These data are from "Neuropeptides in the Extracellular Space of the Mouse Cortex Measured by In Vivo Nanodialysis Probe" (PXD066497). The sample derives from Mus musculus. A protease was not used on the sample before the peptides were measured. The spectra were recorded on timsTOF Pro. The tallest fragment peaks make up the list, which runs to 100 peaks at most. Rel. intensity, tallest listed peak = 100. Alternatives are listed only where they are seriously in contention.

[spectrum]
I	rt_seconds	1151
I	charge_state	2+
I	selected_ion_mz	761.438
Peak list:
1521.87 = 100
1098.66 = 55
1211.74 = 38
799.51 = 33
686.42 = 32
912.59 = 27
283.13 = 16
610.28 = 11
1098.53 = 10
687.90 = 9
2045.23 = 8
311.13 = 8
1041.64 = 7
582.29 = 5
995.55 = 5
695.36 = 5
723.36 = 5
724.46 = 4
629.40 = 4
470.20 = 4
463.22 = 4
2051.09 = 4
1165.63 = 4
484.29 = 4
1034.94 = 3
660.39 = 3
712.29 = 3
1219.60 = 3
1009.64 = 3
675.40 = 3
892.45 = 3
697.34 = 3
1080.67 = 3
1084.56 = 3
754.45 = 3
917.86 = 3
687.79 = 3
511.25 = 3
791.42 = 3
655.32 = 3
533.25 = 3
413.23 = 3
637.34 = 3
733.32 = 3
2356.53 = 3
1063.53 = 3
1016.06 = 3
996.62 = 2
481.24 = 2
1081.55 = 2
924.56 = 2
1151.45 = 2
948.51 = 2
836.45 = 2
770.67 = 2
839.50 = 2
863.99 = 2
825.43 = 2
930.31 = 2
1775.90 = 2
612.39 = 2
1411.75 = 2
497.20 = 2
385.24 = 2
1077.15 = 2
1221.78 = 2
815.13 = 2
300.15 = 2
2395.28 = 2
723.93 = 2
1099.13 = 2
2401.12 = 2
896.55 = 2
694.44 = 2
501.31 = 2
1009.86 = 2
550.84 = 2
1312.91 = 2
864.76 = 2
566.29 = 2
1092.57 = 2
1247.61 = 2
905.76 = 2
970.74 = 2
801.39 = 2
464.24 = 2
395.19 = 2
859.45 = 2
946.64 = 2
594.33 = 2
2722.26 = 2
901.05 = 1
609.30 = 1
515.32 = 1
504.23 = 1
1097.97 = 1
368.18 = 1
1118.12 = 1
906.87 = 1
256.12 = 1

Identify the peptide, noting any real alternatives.
#1 FYIGEIIGKRGIVG, confident

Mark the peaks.
y5 = 501.31; y6 = 629.40; y7 = 686.42; y8 = 799.51; y9 = 912.59; y10 = 1041.64; y11 = 1098.66; y12 = 1211.74; y13++ = 687.90; b2 = 311.13; b4 = 481.24; b5 = 610.28; b6 = 723.36; b7 = 836.45; b13++ = 723.93; y5-NH3 = 484.29; y6-NH3 = 612.39; a5 = 582.29; precursor = 1521.87; internal-IGEI = 413.23; internal-YIGE = 463.22

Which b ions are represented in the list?
b2, b4, b5, b6, b7 and b13.

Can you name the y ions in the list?
y5, y6, y7, y8, y9, y10, y11, y12 and y13.